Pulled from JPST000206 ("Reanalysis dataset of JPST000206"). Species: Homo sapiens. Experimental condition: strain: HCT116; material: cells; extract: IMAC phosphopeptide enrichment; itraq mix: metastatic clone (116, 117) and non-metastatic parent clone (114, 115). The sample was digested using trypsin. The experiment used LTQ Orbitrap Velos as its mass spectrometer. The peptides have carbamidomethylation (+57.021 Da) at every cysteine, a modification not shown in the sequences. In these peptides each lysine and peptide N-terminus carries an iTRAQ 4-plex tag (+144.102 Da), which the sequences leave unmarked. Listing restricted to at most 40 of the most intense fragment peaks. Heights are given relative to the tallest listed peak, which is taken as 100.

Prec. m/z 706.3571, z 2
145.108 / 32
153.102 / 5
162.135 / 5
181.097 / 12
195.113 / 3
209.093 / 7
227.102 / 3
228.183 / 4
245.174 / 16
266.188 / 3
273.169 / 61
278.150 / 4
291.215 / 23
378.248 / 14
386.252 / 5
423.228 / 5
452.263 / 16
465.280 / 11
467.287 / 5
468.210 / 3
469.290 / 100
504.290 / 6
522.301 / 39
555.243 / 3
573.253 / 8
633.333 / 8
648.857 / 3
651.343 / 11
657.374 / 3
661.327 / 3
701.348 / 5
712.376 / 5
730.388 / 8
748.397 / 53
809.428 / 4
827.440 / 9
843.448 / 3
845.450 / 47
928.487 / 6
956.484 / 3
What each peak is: y(1) (291.215), y(2) (378.248), y(3) (465.280), y(4) (522.301), y(5) (651.343), y(6) (748.397), y(7) (845.450), y(7) 2+ (423.228), b(1) (273.169), b(2) (386.252), y(4)-H2O (504.290), y(5)-H2O (633.333), y(6)-H2O (730.388), y(7)-H2O (827.440), y(8)-H3PO4 (928.487), b(3)-H3PO4 (469.290), a(1) (245.174), prec-H3PO4 2+ (657.374), int PP (195.113), int PE-H2O (209.093), int PE (227.102), int PPEGS (468.210), int PPEGSS (555.243), intact tag (145.108)
Best match: QLT[Phospho]PPEGSSK (0.99)
Chemical formula: C52[13C]6H99N14[15N]2O22P
Error: -0.2 ppm
Explained intensity: 84%
Bond coverage: 9 of 9
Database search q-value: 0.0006
Precursor neutral mass: 1410.700 Da